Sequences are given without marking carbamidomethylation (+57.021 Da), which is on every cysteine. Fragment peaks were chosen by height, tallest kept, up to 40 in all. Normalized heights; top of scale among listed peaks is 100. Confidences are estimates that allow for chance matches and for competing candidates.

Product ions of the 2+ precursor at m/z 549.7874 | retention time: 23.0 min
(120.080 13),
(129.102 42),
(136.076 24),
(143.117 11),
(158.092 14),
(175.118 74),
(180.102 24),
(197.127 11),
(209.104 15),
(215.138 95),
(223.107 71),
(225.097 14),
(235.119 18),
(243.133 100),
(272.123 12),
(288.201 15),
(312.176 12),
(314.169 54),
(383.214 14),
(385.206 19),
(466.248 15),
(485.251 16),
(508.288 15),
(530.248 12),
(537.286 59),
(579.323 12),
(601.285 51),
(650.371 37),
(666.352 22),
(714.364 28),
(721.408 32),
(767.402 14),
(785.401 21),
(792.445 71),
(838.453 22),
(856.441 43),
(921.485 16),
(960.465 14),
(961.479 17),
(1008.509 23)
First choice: LEAAIAM(ox)AHR
ID confidence: 99%
Mods: oxidation on M7; Elemental formula: C46H79N15O14S; Mass error: -4.5 ppm; Bond coverage: 8 of 9; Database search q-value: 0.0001; Protein: Zinc finger CW-type PWWP domain protein 1 (Zcwpw1, Q6IR42); Position in protein: 391-400; Order taken from the database: L1-E2
Peak identities: y1-NH3 = 158.092, y1 = 175.118, int. AH = 209.104, a2 = 215.138, b2 = 243.133, int. EAA = 272.123, y2 = 312.176, b3 = 314.169, y3 = 383.214, b4 = 385.206, y4-CH4SO = 466.248, y4 = 530.248, y5-CH4SO = 537.286, y5 = 601.285, y6-CH4SO = 650.371, y6 = 714.364, y7-CH4SO = 721.408, y7 = 785.401, y8-CH4SO = 792.445, y8 = 856.441, y9-CH4SO = 921.485
Likely also present: VAHSDKPGSTSAVSFR [z=3] - y4 = 508.288, y5 = 579.323, y6 = 666.352, y7 = 767.402, y10 = 1008.509

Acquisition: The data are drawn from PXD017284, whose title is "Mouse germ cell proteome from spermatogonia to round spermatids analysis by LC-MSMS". Species: Mus musculus. The sample: material: male germ cells; fraction: fraction 3. Proteins were proteolysed with trypsin. The peptide ions were fragmented by HCD; the mass spectrometer was Q Exactive HF.